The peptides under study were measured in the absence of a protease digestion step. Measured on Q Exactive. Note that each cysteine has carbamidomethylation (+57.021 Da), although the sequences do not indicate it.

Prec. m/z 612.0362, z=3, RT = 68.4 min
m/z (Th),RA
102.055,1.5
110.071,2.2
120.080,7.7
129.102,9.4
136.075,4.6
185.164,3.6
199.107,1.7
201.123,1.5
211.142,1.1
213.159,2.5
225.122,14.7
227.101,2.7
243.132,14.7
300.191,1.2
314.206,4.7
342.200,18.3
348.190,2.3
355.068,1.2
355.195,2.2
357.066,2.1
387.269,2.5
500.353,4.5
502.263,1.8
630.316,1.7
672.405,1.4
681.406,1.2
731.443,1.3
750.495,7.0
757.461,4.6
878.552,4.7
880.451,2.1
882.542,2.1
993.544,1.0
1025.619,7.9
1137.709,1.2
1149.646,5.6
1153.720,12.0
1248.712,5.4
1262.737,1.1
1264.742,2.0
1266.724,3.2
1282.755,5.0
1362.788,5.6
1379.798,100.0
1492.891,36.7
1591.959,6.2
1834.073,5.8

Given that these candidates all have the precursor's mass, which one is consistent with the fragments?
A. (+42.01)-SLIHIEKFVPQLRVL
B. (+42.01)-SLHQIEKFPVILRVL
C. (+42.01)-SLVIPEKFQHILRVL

C fits best.

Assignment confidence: 0.99
Marked peaks:
102.055	a1
110.071	imm H
120.080	imm F
199.107	int. PE-CO
211.142	int. IP
213.159	y2-H2O
225.122	b2-H2O
227.101	int. PE
243.132	b2
314.206	a3
342.200	b3
355.195	int. PEK
387.269	y3
500.353	y4
502.263	int. PEKF
681.406	y11-H2O++
750.495	y6
878.552	y7
1025.619	y8
1153.720	y9
1264.742	y10-H2O
1282.755	y10
1362.788	y11-NH3
1379.798	y11
1492.891	y12
1591.959	y13
1834.073	precursor